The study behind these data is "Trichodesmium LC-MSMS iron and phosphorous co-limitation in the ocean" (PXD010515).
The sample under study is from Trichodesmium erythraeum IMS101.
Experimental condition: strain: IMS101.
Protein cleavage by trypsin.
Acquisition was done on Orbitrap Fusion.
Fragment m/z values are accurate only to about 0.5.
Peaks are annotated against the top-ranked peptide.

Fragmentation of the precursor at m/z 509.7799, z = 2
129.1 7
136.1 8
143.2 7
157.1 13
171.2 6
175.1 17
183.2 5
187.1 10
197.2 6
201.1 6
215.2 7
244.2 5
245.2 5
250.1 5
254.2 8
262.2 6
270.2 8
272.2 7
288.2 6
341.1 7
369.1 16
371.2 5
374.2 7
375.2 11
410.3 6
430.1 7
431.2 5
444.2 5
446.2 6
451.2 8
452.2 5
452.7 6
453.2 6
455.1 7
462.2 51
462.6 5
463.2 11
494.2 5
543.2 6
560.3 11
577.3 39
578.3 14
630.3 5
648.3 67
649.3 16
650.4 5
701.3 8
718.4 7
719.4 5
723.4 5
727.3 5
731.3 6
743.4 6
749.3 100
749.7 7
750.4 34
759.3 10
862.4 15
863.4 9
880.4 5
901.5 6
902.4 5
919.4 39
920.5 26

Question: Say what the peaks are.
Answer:
175.1  y1 +R
262.2  y2 +S
375.2  y3 +L
462.2  y4 +S
577.3  y5 +D
648.3  y6 +A
749.3  y7 +T
862.4  y8 +L
919.4  y9 +G
157.1  b2 +VG
270.2  b3 +L
371.2  b4 +T
244.2  y2-H2O
245.2  y2-NH3
444.2  y4-H2O
560.3  y5-NH3
630.3  y6-H2O
731.3  y7-H2O
901.5  y9-H2O
451.2  y9-H2O++
129.1  a2
578.3  y5 iso1
649.3  y6 iso1
863.4  y8 iso1
920.5  y9 iso1

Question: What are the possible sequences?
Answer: VGLTADSLSR 99%

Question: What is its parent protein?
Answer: ABC transporter related (Tery_0199, Q119Y6), residues 557 to 566.

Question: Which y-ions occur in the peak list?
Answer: y1, y2, y3, y4, y5, y6, y7, y8 and y9.